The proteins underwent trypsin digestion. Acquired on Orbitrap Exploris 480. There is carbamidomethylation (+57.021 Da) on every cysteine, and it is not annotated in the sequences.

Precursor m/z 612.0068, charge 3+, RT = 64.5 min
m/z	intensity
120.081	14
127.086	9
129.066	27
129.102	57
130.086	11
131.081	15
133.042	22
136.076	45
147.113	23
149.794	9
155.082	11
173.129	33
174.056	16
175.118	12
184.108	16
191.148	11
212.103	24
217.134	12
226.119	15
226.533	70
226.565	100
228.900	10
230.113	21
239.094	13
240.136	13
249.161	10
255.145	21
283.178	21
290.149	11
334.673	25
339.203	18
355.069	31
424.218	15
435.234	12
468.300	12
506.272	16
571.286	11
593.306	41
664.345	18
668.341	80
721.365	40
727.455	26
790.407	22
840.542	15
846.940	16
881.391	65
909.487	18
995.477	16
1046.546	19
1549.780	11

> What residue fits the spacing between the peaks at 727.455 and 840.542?
That is a gap of 113.087, so it matches leucine or isoleucine (L/I) (residue mass 113.084).

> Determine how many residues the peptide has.
Its length is 16 residues.

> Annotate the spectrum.
175.118 -> y1+, 435.234 -> y3+, 506.272 -> y4+, 593.306 -> y5+, 664.345 -> y6+, 721.365 -> y7+, 881.391 -> y8+, 727.455 -> b6+, 840.542 -> b7+, 255.145 -> y2-NH3+, 468.300 -> b4-H2O+, 212.103 -> int. ASA-H2O, 230.113 -> int. ASA, 339.203 -> int. PQL, 120.081 -> F immonium, 133.042 -> C(cam) immonium, 136.076 -> Y immonium

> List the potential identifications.
* IFKPQLIICGASAYPR, high, 99%

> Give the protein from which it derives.
Serine hydroxymethyltransferase (DAEQUDRAFT_725337, A0A165R8D7, Daedalea quercina), residues 202 to 217; number of other genes with the same peptide: 1.

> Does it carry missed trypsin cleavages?
It has none.

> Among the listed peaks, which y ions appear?
y1, y3, y4, y5, y6, y7 and y8.